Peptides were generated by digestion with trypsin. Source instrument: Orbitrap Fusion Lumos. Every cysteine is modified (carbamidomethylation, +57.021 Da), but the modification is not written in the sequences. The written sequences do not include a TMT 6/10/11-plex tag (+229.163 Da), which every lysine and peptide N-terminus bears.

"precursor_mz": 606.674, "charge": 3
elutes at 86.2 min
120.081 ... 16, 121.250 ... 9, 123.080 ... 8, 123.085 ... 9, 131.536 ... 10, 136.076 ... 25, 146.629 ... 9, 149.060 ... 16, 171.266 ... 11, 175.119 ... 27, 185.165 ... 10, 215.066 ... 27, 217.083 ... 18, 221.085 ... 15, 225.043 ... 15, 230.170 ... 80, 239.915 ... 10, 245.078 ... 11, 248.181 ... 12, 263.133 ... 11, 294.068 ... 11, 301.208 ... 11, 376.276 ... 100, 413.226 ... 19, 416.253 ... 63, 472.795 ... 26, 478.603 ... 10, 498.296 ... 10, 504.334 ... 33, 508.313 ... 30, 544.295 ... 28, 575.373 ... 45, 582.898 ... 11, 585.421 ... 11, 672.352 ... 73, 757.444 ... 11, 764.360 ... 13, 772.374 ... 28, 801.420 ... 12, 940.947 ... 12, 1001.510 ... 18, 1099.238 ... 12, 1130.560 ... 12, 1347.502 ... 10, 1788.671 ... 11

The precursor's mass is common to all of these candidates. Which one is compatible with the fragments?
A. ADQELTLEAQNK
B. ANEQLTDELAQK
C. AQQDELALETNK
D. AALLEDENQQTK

B: ANEQLTDELAQK.

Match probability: 0.99
What each peak is: 376.276 is y1; 504.334 is y2; 575.373 is y3; 301.208 is b1; 544.295 is b3; 672.352 is b4; 1001.510 is b7; 1130.560 is b8; 230.170 is cleaved tag